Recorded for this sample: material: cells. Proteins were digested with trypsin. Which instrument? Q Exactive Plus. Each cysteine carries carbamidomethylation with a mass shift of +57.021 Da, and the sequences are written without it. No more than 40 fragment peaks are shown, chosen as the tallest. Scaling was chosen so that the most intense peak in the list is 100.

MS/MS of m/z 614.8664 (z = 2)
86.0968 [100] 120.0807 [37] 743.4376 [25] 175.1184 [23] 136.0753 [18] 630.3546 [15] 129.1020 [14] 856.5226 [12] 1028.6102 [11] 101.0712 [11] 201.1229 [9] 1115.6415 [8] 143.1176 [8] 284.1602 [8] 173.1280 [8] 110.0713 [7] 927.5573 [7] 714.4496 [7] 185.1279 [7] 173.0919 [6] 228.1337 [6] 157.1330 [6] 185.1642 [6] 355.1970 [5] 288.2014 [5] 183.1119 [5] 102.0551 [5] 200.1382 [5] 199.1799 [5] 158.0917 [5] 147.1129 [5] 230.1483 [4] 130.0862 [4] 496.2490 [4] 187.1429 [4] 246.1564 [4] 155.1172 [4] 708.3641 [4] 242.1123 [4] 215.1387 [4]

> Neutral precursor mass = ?
That works out to 1227.718 Da: (m/z − 1.00728) × 2.

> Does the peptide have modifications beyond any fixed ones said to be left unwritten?
No, there is none to report.

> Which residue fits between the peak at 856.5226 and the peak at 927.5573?
Measured gap 71.0347 versus residue mass 71.0371: a match to alanine (A).

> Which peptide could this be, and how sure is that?
ISTAILNEVLR
Estimated probability: 99%

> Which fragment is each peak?
y1 at 175.1184; y2 at 288.2014; y5 at 630.3546; y6 at 743.4376; y7 at 856.5226; y8 at 927.5573; y9 at 1028.6102; y10 at 1115.6415; b2 at 201.1229; y1-NH3 at 158.0917; b2-H2O at 183.1119; b3-H2O at 284.1602; b4-H2O at 355.1970; a2 at 173.1280; internal AI-CO at 157.1330; internal TA at 173.0919; internal AI at 185.1279; internal LN-CO at 200.1382; internal LN at 228.1337; Imm-L/I at 86.0968; Imm-E at 102.0551

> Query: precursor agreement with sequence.
That is an error of -0.4 ppm, since the calculated m/z is 614.8666.

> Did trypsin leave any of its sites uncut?
It has none.

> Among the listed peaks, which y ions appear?
y1, y2, y5, y6, y7, y8, y9 and y10.